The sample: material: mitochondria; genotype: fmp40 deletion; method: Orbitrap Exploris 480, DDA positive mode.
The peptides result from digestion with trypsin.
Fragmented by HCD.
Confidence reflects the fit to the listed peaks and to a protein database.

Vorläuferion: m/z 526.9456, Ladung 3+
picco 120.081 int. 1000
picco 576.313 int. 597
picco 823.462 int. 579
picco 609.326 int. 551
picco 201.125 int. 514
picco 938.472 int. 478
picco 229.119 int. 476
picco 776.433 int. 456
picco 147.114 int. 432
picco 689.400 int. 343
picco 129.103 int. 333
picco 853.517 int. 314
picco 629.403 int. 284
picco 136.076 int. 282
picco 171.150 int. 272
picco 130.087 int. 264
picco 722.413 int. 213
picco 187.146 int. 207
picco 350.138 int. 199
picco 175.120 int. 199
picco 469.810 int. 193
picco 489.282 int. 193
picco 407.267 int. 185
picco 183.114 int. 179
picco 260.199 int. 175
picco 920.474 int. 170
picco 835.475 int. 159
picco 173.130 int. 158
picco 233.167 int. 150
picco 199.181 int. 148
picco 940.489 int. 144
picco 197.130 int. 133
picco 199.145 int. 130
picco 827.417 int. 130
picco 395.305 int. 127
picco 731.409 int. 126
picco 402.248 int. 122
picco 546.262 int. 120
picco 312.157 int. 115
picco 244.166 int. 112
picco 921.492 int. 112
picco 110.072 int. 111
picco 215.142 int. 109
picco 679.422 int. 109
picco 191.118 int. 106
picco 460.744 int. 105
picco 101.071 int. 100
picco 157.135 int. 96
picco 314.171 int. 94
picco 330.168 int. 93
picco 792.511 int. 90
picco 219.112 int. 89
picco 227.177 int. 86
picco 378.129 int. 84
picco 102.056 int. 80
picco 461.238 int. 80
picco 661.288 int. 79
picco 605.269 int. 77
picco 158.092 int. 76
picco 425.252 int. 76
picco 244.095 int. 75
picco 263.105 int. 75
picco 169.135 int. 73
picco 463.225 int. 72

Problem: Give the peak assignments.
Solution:
mz,ion
175.120,y1 +R
402.248,y3 +LN
489.282,y4 +S
576.313,y5 +S
689.400,y6 +L
776.433,y7 +S
199.145,b2 +VV
314.171,b3 +D
461.238,b4 +F
158.092,y1-NH3
171.150,a2
378.129,int(DFD)
101.071,immonium Q
120.081,immonium F

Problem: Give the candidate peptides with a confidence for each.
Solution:
#1 VVDFDQVSLSSLNR - confident, 99%

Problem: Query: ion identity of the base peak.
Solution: At m/z 120.081: immonium F, corresponding to the immonium ion of phenylalanine.

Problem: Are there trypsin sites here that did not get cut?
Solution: Zero missed sites.

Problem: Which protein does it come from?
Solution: tRNA threonylcarbamoyladenosine dehydratase 2 (TCD2, P36101), residues 115 to 128.